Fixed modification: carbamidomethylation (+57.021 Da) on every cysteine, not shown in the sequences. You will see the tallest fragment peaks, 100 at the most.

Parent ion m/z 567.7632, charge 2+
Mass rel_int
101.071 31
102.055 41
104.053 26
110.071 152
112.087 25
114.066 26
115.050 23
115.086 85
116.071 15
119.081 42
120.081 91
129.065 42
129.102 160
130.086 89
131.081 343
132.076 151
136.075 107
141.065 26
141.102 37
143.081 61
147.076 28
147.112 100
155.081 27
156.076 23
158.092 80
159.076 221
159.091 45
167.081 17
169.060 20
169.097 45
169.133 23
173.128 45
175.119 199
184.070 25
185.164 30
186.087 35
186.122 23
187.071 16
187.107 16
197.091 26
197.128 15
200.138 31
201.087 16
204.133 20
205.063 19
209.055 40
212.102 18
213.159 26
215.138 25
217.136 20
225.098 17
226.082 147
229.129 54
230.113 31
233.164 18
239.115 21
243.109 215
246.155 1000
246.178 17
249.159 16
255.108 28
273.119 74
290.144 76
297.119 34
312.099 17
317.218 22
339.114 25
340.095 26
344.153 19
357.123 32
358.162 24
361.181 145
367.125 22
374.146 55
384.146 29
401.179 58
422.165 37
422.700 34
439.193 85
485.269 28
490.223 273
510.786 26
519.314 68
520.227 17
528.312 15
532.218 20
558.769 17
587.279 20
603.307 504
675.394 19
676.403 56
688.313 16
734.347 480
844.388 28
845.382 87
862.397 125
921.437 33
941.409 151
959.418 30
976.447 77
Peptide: SANQMIEDAR 0.99
Formula: C44H75N15O18S
Monoisotopic mass: 1133.5135 Da
Cleavages seen: 8 of 9
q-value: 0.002
Neutral mass: 1133.512 Da
Order not shown by the fragments: S1-A2
Assignments:
101.07 immonium Q
102.06 immonium E
104.05 immonium M
112.09 immonium R-NH3
131.08 a2
141.07 b2-H2O
158.09 y1-NH3
159.08 b2
175.12 y1
186.09 int(AN)
187.07 int(DA)
229.13 y2-NH3
243.11 int(NQ)
246.16 y2
255.11 b3-H2O
273.12 b3
344.15 y3-NH3
358.16 int(IED)
361.18 y3
374.15 int(NQM)
384.15 b4-NH3
401.18 b4
422.70 y7-H2O++
490.22 y4
532.22 b5
603.31 y5
734.35 y6
844.39 y7-H2O
845.38 y7-NH3
862.40 y7
959.42 y8-NH3
976.45 y8

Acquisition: Protease used: trypsin. The instrument in this experiment was Q Exactive. The software merged each recognised isotope cluster into one peak at charge 1.